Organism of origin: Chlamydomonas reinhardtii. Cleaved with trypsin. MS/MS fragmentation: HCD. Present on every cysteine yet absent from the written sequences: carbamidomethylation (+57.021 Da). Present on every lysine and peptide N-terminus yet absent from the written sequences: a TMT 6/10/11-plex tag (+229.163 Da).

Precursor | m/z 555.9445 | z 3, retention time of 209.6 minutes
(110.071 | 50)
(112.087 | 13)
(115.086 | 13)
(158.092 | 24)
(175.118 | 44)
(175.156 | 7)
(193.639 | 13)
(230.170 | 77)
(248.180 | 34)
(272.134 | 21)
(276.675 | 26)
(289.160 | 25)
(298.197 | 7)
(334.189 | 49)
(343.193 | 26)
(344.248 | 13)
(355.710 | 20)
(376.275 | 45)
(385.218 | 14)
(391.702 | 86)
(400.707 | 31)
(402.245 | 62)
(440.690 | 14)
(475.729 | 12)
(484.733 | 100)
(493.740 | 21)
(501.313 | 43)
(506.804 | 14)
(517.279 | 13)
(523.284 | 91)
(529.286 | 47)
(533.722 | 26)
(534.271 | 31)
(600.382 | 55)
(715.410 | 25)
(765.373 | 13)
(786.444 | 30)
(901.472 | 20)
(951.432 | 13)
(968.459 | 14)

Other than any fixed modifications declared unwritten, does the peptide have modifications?
Yes. Modification(s): phosphorylation on S3.

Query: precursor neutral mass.
1664.812 Da, where the mass equals 3 times (m/z − 1.00728).

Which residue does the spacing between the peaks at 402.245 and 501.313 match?
The step is 99.068; valine (V) has residue mass 99.068 and matches it.

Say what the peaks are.
| m/z | ion |
|---|---|
| 175.118 | y(1) +R |
| 289.160 | y(3) +GG |
| 402.245 | y(4) +L |
| 501.313 | y(5) +V |
| 600.382 | y(6) +V |
| 715.410 | y(7) +D |
| 786.444 | y(8) +A |
| 901.472 | y(9) +D |
| 193.639 | b(1)(2+) +R |
| 440.690 | b(5)(2+) |
| 533.722 | b(7)(2+) +AD |
| 158.092 | y(1)-NH3 |
| 272.134 | y(3)-NH3 |
| 385.218 | y(4)-NH3 |
| 276.675 | b(3)-H3PO4(2+) |
| 334.189 | b(4)-H3PO4(2+) |
| 391.702 | b(5)-H3PO4(2+) |
| 968.459 | b(7)-H3PO4 |
| 484.733 | b(7)-H3PO4(2+) |
| 534.271 | b(8)-H3PO4(2+) |
| 523.284 | parent-H3PO4(3+) |
| 112.087 | imm R-NH3 |
| 230.170 | cleaved tag |

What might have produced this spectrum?
RPS[Phospho]DDADVVLGGR
Confidence in the match: confident